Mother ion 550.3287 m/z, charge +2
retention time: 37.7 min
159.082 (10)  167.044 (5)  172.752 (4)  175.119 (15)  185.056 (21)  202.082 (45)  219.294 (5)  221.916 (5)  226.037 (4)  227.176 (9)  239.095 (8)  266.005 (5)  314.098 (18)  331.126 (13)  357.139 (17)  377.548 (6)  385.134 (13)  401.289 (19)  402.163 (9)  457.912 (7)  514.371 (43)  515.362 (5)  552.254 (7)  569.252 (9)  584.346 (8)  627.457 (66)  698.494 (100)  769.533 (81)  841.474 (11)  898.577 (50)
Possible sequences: {"SNEAALILIR": "99%"}
Theoretical neutral mass: 1098.6397 Da
Precursor error: +2.9 ppm
Cleavages seen: 7 of 9
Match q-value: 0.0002
Neutral mass: 1098.643 Da
Stretches of unproven order: S1-N2
Fragment matches:
ion	m/z
y(6)	698.494
y(7)	769.533
y(5)	627.457
y(8)	898.577
b(2)	202.082
y(4)	514.371
b(2)-NH3	185.056
y(3)	401.289
b(3)-NH3	314.098
y(1)	175.119
b(3)	331.126
b(4)-NH3	385.134
internal LI	227.176
b(6)-NH3	569.252
b(4)	402.163

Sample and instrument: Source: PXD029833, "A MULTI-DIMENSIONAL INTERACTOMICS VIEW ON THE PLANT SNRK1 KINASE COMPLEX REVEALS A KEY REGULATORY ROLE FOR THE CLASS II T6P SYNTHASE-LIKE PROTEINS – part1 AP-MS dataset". Species sampled: Arabidopsis thaliana. The digesting enzyme was trypsin.